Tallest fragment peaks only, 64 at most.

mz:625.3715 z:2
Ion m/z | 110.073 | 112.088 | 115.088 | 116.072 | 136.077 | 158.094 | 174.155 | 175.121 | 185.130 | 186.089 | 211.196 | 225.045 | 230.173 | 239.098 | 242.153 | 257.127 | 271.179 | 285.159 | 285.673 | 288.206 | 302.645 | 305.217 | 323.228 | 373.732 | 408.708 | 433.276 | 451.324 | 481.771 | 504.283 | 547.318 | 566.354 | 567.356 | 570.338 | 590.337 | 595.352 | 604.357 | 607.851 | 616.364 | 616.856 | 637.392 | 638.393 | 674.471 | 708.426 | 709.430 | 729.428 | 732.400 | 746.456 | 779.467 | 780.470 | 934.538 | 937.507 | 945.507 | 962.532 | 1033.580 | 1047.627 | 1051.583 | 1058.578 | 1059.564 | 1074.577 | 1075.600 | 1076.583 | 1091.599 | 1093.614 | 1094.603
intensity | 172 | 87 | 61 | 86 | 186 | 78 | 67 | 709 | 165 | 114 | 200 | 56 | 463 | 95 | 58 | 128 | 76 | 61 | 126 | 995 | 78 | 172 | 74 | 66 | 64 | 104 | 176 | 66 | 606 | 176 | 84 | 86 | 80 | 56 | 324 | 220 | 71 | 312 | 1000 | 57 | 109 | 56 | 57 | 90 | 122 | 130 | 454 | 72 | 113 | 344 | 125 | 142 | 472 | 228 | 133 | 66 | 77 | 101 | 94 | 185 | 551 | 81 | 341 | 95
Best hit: (tmtpro)-GRLDSELR (prob. 0.90)
Modified residues: a TMTpro tag on the N-terminus
Calculated mass: 1248.7111 Da
Precursor mass error: +13.9 ppm
Matched intensity: 48%
Backbone bonds with an ion: 4 of 7
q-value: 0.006
Neutral mass: 1248.728 Da
Order not fixed by the main ion series: G1-R2, L3-D4, S5-E6
Peak annotations:
- 112.088: immonium R-NH3
- 158.094: y1-NH3+
- 175.121: y1+
- 271.179: y2-NH3+
- 288.206: y2+
- 305.217: tag ion
- 373.732: b4++
- 481.771: b6++
- 504.283: y4+
- 616.364: p-H2O++
- 616.856: p-NH3++
- 729.428: b4-NH3+
- 732.400: y6+
- 746.456: b4+
- 934.538: a6+
- 945.507: b6-NH3+
- 962.532: b6+

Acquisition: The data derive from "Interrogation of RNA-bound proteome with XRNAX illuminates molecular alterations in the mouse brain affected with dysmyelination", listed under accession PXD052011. The sample was prepared from Mus musculus. The study used XRNAX RNA-protein interactome capture after UV crosslinking of mouse brain homogenates to profile RNA-bound proteins in dysmyelinated (shiverer) brain compared with wild type, alongside whole brain proteomics. Homogenization by cryo-pulverization or Dounce homogenization was also compared. Samples were TMT-multiplexed, so each run holds several conditions. Sample conditions: material: whole brain. Digestion: trypsin. Instrument = Q Exactive HF-X; fragmentation = HCD.